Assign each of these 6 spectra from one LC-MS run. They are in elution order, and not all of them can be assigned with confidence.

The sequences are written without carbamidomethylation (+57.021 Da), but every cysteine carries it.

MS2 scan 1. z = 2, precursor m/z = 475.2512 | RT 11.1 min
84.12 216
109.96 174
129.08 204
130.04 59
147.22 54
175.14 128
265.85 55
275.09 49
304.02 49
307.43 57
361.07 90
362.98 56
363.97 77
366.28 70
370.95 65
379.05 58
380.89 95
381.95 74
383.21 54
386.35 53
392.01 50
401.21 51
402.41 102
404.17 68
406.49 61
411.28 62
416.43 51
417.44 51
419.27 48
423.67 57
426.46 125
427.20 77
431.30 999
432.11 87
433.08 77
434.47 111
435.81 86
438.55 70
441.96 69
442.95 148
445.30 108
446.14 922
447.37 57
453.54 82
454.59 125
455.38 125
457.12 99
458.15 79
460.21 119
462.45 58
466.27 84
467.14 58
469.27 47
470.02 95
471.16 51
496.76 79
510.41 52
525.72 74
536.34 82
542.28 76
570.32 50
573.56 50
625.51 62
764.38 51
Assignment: no confident match

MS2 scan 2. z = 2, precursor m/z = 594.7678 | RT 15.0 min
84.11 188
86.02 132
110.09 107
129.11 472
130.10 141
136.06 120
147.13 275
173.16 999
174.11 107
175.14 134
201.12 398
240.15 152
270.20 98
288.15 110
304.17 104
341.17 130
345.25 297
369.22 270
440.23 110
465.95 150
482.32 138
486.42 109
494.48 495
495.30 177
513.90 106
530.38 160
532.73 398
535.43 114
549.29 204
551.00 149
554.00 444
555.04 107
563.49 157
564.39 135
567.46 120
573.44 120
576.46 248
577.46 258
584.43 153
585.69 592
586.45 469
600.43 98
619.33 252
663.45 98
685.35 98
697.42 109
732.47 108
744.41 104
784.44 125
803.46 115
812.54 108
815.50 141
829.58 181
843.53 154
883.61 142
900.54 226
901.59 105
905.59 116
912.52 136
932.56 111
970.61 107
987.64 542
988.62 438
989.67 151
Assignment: EETPEEETPK
Est. probability: 85%
Other contenders: none close
Chemical formula: C49H77N11O23
Calculated mass: 1187.5194 Da
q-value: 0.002
Annotated peaks: 129.11 = y1-H2O+, 147.13 = y1+, 345.25 = y3+, 465.95 = y8++, 530.38 = y9++, 585.69 = p-H2O++, 697.42 = b6-H2O+, 732.47 = y6+, 829.58 = y7+, 912.52 = y8-H2O+

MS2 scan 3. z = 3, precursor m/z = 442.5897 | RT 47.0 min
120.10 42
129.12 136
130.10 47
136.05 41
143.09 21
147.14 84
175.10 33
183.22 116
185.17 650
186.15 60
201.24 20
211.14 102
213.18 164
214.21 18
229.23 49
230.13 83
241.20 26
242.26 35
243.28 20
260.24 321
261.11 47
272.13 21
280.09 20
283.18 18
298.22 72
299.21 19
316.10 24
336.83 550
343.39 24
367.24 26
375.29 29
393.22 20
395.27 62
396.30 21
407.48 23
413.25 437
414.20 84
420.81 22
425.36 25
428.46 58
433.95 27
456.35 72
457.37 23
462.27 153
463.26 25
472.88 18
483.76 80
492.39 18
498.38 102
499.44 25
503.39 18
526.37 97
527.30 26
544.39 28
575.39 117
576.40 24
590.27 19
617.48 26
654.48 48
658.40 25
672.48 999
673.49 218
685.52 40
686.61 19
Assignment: unidentified

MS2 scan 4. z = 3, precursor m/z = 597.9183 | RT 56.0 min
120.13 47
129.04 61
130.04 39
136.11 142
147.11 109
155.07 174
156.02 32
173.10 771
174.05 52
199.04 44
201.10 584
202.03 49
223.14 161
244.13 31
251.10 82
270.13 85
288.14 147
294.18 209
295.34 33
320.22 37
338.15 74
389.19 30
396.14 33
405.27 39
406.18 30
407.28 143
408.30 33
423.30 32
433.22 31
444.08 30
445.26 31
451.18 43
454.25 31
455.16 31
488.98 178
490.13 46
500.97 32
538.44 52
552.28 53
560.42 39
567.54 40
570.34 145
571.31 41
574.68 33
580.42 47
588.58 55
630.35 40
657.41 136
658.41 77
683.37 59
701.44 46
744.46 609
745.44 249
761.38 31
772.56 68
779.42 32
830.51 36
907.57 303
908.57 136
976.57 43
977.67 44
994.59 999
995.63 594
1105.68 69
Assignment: no reliable match

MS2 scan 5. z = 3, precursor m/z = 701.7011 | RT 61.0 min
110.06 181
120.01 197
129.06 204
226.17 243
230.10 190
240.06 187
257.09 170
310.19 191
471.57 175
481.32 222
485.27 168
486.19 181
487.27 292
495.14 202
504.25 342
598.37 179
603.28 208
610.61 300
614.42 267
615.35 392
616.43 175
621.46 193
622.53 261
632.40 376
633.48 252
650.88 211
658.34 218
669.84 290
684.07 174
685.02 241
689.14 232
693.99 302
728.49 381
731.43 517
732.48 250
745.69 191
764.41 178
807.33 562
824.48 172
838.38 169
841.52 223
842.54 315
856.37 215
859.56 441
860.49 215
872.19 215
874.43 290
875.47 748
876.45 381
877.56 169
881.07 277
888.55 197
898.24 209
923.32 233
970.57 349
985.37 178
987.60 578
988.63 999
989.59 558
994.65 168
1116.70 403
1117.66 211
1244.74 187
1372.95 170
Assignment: no confident match

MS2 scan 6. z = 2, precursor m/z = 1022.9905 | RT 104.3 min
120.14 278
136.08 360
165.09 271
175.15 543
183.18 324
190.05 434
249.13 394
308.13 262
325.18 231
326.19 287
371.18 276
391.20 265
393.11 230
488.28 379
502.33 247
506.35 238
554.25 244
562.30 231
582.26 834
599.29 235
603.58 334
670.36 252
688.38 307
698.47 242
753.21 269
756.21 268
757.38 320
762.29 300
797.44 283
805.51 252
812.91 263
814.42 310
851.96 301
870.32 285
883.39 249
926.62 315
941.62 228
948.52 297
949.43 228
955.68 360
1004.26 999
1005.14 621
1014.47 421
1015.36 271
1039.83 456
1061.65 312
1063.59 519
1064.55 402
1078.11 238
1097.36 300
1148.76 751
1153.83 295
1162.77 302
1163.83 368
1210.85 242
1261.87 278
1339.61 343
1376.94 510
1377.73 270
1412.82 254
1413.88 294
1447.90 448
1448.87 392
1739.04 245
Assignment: FCPDLSYVDFLSLPSER
Est. probability: 99%
Other contenders: none close
Chemical formula: C93H137N21O29S
Calculated mass: 2043.9612 Da
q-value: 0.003
Annotated peaks: 136.08 = immonium Y, 175.15 = y1+, 308.13 = b2+, 391.20 = y3+, 488.28 = y4+, 502.33 = b4-H2O+, 582.26 = y10++, 670.36 = y6-H2O+, 688.38 = y6+, 883.39 = b7+, 948.52 = y8+, 949.43 = y8+ M+1, 1063.59 = y9+, 1064.55 = y9+ M+1, 1097.36 = b9+, 1162.77 = y10+, 1339.61 = b11-H2O+, 1412.82 = y12+

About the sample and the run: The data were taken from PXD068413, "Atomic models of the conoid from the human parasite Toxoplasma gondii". Taxon: Toxoplasma gondii. Enzyme used for proteolysis: trypsin. Analysis was carried out on Orbitrap Eclipse. The fragment scans are low resolution (about ±0.5 m/z).